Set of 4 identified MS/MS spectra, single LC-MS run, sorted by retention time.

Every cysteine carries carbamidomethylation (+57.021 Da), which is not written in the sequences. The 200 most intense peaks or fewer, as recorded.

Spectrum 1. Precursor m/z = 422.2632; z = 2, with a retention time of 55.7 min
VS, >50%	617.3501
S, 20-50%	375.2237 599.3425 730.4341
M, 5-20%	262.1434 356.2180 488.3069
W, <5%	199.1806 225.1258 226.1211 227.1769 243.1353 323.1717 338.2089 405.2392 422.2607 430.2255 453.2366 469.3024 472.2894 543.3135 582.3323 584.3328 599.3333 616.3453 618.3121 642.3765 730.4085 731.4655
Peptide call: LIEIIDK
Chance of being right: 98%
Theoretical neutral mass: 842.5113 Da | Intensity explained: 84% | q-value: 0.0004 | Observed mass: 842.512 Da
Annotation:
* 199.1806 = a2
* 227.1769 = b2
* 243.1353 = internal-IE
* 338.2089 = b3-18
* 356.2180 = b3
* 375.2237 = y3
* 422.2607 = prec(2+)
* 469.3024 = b4
* 488.3069 = y4
* 599.3425 = y5-18
* 617.3501 = y5
* 730.4341 = y6

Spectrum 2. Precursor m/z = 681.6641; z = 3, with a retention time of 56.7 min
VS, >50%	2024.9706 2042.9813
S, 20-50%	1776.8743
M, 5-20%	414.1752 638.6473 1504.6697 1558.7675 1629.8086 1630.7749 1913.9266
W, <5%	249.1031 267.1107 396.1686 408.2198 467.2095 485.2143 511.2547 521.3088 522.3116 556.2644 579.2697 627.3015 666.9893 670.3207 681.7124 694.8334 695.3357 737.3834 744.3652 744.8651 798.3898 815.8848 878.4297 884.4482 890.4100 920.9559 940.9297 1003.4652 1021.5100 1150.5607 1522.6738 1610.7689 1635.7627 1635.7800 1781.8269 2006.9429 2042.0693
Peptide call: EHFAAVTHEHFSEIFNK
Chance of being right: 99%
Theoretical neutral mass: 2041.9646 Da | Intensity explained: 71% | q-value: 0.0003 | Observed mass: 2041.970 Da
Annotation:
* 249.1031 = b2-18
* 267.1107 = b2
* 396.1686 = b3-18
* 408.2198 = y3
* 414.1752 = b3
* 467.2095 = b4-18
* 485.2143 = b4
* 511.2547 = y8(2+)
* 521.3088 = y4
* 638.6473 = y16(3+)
* 694.8334 = y11(2+)
* 695.3357 = y11(2+) 13C
* 737.3834 = y6
* 744.3652 = y12(2+)
* 744.8651 = y12(2+) 13C
* 884.4482 = y7
* 1021.5100 = y8
* 1150.5607 = y9
* 1504.6697 = b13-18
* 1522.6738 = b13
* 1558.7675 = y13
* 1629.8086 = y14
* 1635.7627 = b14
* 1776.8743 = y15
* 1913.9266 = y16
* 2042.9813 = prec

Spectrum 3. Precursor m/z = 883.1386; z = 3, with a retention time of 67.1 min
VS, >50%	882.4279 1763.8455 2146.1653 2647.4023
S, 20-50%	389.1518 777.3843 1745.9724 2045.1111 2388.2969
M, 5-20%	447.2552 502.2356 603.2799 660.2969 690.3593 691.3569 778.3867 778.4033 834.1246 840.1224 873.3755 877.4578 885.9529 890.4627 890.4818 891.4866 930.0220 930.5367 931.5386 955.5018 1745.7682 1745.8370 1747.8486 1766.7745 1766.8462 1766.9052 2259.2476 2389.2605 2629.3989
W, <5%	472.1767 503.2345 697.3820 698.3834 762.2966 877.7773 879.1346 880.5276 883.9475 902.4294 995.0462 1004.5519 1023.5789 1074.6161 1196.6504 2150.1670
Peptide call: MQEITGELPVGVGVHQVSNQAQVVK
Chance of being right: 90%
Theoretical neutral mass: 2646.3799 Da | Intensity explained: 42% | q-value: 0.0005 | Observed mass: 2646.394 Da
Annotation:
* 389.1518 = b3
* 502.2356 = b4
* 603.2799 = b5
* 660.2969 = b6
* 697.3820 = y13(2+)
* 877.4578 = prec-17(3+)
* 902.4294 = b8
* 930.0220 = y18(2+)
* 1745.9724 = y17
* 2045.1111 = y20
* 2146.1653 = y21
* 2259.2476 = y22
* 2388.2969 = y23
* 2647.4023 = prec

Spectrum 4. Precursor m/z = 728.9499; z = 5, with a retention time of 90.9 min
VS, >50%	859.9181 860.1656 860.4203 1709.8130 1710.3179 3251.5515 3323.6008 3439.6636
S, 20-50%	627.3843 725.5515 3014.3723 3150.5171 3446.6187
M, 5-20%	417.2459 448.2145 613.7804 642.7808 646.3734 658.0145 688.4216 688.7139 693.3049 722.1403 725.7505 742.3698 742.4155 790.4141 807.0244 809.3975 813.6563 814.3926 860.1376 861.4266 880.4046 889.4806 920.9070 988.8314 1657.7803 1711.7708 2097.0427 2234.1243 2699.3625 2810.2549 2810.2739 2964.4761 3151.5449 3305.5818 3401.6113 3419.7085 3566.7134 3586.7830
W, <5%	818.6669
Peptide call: GFNATGEHETISYHEELESIQEHIFDPLLER
Chance of being right: 90%
Theoretical neutral mass: 3639.7118 Da | Intensity explained: 39% | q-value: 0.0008 | Observed mass: 3639.713 Da
Annotation:
* 417.2459 = y3
* 613.7804 = b12-18(2+)
* 627.3843 = y5
* 725.5515 = prec-17(5+)
* 725.7505 = prec-17(5+) 13C
* 742.4155 = y6
* 790.4141 = y13-17(2+)
* 880.4046 = b23(3+)
* 889.4806 = y7
* 988.8314 = y24(3+)
* 1709.8130 = y29-18(2+)
* 1710.3179 = y29-18(2+) 13C
* 2097.0427 = y17
* 2234.1243 = y18
* 2964.4761 = y24
* 3014.3723 = b26
* 3150.5171 = y26
* 3151.5449 = y26 13C
* 3251.5515 = y27
* 3305.5818 = y28-17
* 3566.7134 = y30-17

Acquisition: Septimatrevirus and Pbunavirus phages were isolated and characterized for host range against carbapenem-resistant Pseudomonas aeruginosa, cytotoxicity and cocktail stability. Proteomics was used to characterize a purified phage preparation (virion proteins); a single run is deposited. Proteolysis was carried out with trypsin. The mass spectrometer was timsTOF HT.